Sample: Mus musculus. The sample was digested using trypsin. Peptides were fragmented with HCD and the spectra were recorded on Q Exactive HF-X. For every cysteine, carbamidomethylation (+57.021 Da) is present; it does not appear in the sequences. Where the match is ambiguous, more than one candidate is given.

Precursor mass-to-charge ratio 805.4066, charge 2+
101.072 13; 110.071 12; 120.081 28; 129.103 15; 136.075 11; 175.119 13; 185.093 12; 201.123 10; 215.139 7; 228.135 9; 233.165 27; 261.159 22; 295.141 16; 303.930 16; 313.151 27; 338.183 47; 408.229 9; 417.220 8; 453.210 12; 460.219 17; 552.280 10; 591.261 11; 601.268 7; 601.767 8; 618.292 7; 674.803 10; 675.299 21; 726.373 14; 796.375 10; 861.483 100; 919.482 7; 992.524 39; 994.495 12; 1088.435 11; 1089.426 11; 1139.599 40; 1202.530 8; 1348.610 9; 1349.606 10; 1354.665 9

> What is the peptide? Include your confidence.
ASPSQFMPLVVDYR, probability 99%

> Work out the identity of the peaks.
101.072 (immonium Q), 120.081 (immonium F), 136.075 (immonium Y), 175.119 (y1), 185.093 (SP internal), 228.135 (a3), 295.141 (PSQ-H2O internal), 313.151 (PSQ internal), 338.183 (y2), 453.210 (y3), 460.219 (PSQF internal), 552.280 (y4), 591.261 (PSQFM internal), 601.268 (b6-NH3), 618.292 (b6), 726.373 (y12 2+), 861.483 (y7), 992.524 (y8), 1139.599 (y9)

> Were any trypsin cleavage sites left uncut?
No site was missed.

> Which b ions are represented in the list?
b6.

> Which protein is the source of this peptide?
Polyribonucleotide nucleotidyltransferase 1, mitochondrial (Pnpt1, Q8K1R3), residues 90 to 103.